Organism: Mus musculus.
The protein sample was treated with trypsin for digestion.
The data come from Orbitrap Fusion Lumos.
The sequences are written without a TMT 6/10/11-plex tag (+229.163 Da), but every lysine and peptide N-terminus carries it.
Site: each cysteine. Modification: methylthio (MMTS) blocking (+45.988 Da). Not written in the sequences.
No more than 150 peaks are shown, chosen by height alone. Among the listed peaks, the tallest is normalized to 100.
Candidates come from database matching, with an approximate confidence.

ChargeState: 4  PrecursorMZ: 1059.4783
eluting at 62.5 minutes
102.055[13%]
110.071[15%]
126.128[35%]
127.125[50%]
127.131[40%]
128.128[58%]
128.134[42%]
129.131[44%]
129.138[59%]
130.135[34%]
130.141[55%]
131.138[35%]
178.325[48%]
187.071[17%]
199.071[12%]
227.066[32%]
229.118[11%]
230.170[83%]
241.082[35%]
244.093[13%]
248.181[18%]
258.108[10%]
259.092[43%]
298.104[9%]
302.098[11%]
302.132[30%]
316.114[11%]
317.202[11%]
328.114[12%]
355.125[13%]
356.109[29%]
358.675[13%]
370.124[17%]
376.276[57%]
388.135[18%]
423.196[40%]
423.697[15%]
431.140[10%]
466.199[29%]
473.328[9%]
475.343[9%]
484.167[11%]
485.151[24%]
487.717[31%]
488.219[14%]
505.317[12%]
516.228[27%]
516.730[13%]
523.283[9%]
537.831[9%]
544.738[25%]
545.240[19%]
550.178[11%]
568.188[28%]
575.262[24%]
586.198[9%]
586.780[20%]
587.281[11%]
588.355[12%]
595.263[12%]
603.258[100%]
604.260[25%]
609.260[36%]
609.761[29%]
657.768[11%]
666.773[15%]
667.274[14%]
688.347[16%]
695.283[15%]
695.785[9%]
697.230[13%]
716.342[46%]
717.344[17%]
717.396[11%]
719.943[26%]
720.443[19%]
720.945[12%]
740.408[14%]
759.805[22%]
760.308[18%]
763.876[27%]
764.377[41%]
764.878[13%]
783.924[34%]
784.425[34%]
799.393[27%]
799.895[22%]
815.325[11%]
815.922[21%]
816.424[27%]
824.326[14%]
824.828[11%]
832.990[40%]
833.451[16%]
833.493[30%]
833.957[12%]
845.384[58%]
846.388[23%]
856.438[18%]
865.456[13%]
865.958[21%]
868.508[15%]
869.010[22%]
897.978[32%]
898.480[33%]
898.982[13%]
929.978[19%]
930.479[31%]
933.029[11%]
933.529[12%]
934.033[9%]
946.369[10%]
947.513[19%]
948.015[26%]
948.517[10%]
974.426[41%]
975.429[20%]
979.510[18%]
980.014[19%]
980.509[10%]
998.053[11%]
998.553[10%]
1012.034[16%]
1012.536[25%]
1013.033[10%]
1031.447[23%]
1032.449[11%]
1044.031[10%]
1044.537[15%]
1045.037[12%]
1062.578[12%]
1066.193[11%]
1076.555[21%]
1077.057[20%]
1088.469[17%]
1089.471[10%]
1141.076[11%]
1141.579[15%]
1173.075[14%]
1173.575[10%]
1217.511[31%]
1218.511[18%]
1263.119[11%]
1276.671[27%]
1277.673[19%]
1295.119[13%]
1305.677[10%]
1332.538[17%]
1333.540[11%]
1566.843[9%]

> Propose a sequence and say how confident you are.
SCHLEEGGEN[+0.9840]GEEGGEEEEVEVSFEEKEM[+15.9949]EK (confidence 99%)

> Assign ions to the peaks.
imm. E = 102.055, imm. H = 110.071, reporter ion = 126.128, reporter ion = 127.125, reporter ion = 127.131, reporter ion = 128.128, reporter ion = 128.134, reporter ion = 129.131, reporter ion = 129.138, reporter ion = 130.135, reporter ion = 130.141, reporter ion = 131.138, int(EG) = 187.071, int(EV) = 229.118, intact tag = 230.170, int(EE-18) = 241.082, int(EGG) = 244.093, int(EE) = 259.092, int(EEG-18) = 298.104, int(GEN[+0.9840]) = 302.098, b3^2 = 302.132, int(EEG) = 316.114, b1 = 317.202, b4^2 = 358.675, int(EEE-18) = 370.124, y1 = 376.276, int(EEE) = 388.135, b5^2 = 423.196, b5^2+i = 423.697, int(EN[+0.9840]GE) = 431.140, b2 = 466.199, b6^2 = 487.717, b6^2+i = 488.219, y2 = 505.317, b7^2 = 516.228, b7^2+i = 516.730, b8^2 = 544.738, b8^2+i = 545.240, a3 = 575.262, y3-64 = 588.355, b3 = 603.258, b3+i = 604.260, b9^2 = 609.260, b9^2+i = 609.761, b10-18^2 = 657.768, b10^2 = 666.773, b10^2+i = 667.274, a4 = 688.347, b11^2 = 695.283, b11^2+i = 695.785, b4 = 716.342, b4+i = 717.344, y4-64 = 717.396, b12^2 = 759.805, b12^2+i = 760.308, y9-64^2 = 783.924, y9-64^2+i = 784.425, b13-18^2 = 815.325, y9^2 = 815.922, y9^2+i = 816.424, b13^2 = 824.326, b13^2+i = 824.828, b5 = 845.384, b5+i = 846.388, y10^2 = 865.456, y10^2+i = 865.958, y11-64^2 = 897.978, y11-64^2+i = 898.480, y11-64^2+2i = 898.982, y11^2 = 929.978, y11^2+i = 930.479, y12-64^2 = 947.513, y12-64^2+i = 948.015, y12-64^2+2i = 948.517, b6 = 974.426, b6+i = 975.429, y12^2 = 979.510, y12^2+i = 980.014, y12^2+2i = 980.509, y13-64^2 = 1012.034, y13-64^2+i = 1012.536, y13-64^2+2i = 1013.033, b7 = 1031.447, b7+i = 1032.449, y13^2 = 1044.031, y13^2+i = 1044.537, y13^2+2i = 1045.037, b8 = 1088.469, b8+i = 1089.471, y15-64^2 = 1141.076, y15-64^2+i = 1141.579, y15^2 = 1173.075, y15^2+i = 1173.575, b9 = 1217.511, b9+i = 1218.511, b10 = 1332.538, b10+i = 1333.540, y9-64 = 1566.843

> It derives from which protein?
Ryanodine receptor 1 (Ryr1, E9PZQ0), residues 3733 to 3763.

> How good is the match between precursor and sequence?
The mass error is +4.6 ppm, as the calculated m/z is 1059.4734.

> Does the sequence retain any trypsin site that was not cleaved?
The count is 1, after K27.